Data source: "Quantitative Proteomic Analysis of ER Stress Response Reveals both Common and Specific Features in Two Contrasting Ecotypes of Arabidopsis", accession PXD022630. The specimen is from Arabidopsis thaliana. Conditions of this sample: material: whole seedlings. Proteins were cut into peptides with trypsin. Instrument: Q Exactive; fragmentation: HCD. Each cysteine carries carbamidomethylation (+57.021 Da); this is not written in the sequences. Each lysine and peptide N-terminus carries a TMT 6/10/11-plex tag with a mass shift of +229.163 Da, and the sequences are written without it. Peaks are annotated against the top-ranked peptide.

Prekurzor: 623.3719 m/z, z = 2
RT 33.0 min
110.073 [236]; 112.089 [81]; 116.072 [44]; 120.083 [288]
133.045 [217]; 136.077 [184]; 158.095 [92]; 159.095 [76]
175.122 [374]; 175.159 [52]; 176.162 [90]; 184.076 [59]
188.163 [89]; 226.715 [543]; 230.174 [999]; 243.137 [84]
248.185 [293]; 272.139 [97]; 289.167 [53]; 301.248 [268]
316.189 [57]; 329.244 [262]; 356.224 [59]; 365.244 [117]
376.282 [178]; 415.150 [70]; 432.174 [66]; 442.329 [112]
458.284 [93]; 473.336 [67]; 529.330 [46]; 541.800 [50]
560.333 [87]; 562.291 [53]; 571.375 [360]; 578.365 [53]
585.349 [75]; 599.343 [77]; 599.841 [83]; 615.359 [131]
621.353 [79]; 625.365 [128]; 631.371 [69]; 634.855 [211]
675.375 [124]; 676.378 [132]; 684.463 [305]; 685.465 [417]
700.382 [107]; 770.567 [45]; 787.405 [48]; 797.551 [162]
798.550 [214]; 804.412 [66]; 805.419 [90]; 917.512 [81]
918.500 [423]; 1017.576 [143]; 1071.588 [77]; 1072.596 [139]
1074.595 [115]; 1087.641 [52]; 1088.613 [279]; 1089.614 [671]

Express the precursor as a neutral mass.
A neutral mass of 1244.729 Da follows from (m/z − 1.00728) × 2.

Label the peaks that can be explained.
immonium R-17 (112.089), immonium C(cam) (133.045), y1-17 (158.095), y1 (175.122), whole tag (230.174), y2-17 (272.139), y2 (289.167), a1 (301.248), b1 (329.244), int. LEL (356.224), y3-17 (432.174), b2 (442.329), y4 (562.291), b3 (571.375), y5 (675.375), b4 (684.463), y6-17 (787.405), b5 (797.551), y6 (804.412), y7 (917.512)

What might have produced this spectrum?
VLELLCNR
Probability correct: 99%

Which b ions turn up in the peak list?
b1, b2, b3, b4 and b5.

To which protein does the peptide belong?
Trafficking protein particle complex subunit (TRAPPC5, Q9FGU1), residues 66 to 73.

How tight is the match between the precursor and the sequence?
Referenced to the computed m/z of 623.3630, the error is +14.3 ppm.